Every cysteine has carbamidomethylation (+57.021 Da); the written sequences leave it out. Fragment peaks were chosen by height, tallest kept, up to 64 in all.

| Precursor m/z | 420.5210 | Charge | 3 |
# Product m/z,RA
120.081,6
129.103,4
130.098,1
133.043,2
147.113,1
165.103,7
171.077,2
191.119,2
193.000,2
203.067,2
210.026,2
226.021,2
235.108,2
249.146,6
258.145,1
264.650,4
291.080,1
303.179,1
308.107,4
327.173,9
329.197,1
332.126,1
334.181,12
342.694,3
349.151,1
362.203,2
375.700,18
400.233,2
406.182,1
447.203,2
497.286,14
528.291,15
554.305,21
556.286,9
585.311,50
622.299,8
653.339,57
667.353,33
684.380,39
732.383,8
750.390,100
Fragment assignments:
ion	m/z
y_7	750.390
y_6	653.339
y_7(2+)	375.700
y_6(2+)	327.173
y_5	556.286
y_7-H2O	732.383
F immonium	120.081
y_1-H2O	129.103
FC internal	308.107
b_2	203.067
y_3	362.203
y_8-NH3(2+)	447.203
C(cam) immonium	133.043
b_3-H2O	332.126
y_1	147.113
PGHN internal	406.182
Shortlist:
  SDFCPPGHNTK [0.99]
Formula: C53H78N16O18S
Monoisotopic mass: 1258.5401 Da
Precursor error: +0.9 ppm
Matched intensity: 49%
Bonds covered: 6 of 10
Protein's organism: Homo sapiens
Neutral mass: 1258.541 Da
Cleavage: one end was not made by the enzyme
Order not fixed by the main ion series: S1-D2, F3-C4, G7-H8, N9-T10

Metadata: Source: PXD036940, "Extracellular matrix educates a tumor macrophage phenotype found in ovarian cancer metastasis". The sample comes from Homo sapiens. The digesting enzyme was trypsin. Mass spectrometer used: Q Exactive.